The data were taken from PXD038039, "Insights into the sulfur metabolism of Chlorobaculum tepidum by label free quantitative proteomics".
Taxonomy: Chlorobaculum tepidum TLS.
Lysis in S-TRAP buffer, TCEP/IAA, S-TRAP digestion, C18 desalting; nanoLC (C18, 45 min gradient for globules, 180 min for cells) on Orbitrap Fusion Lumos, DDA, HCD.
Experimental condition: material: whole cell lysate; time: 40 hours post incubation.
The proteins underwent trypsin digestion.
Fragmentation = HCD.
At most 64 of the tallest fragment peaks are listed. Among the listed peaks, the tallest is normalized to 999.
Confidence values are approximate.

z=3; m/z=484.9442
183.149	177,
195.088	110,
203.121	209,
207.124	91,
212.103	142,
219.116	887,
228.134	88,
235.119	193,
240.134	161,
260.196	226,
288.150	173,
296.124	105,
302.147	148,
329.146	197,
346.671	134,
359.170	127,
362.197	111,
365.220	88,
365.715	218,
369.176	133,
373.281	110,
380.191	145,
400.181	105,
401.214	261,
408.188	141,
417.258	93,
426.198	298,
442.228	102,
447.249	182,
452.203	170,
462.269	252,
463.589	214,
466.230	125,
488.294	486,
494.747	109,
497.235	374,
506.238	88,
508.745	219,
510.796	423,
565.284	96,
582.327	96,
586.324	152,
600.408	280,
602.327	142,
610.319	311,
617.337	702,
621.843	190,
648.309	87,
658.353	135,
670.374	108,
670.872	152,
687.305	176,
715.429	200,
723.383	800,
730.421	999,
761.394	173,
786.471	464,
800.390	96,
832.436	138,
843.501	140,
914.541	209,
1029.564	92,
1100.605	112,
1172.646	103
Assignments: 417.258 = y3 | 488.294 = y4 | 617.337 = y5 | 730.421 = y6 | 365.715 = y6^2 | 843.501 = y7 | 914.541 = y8 | 1029.564 = y9 | 1100.605 = y10 | 586.324 = y11^2 | 621.843 = y12^2 | 670.374 = y13^2 | 447.249 = y13^3 | 610.319 = b7 | 183.149 = a2 | 582.327 = a7 | 240.134 = int. PAA | 329.146 = int. AAAD | 426.198 = int. PAAAD | 497.235 = int. PAAADA | 670.872 = y13^2 13C
ID: IPAAADAILEANRK (confidence 0.99)
Modified residues: none
Elemental formula: C63H109N19O20
Monoisotopic mass: 1451.8096 Da
Error: +0.8 ppm
Matched intensity: 40%
Bond coverage: 11 of 13
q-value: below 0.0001
From protein: Gamma-glutamyl phosphate reductase (proA, Q8KCE9)
Residues: 40-53
Taxon: Chlorobaculum tepidum
Observed mass: 1451.811 Da
Stretches of unproven order: N12-K14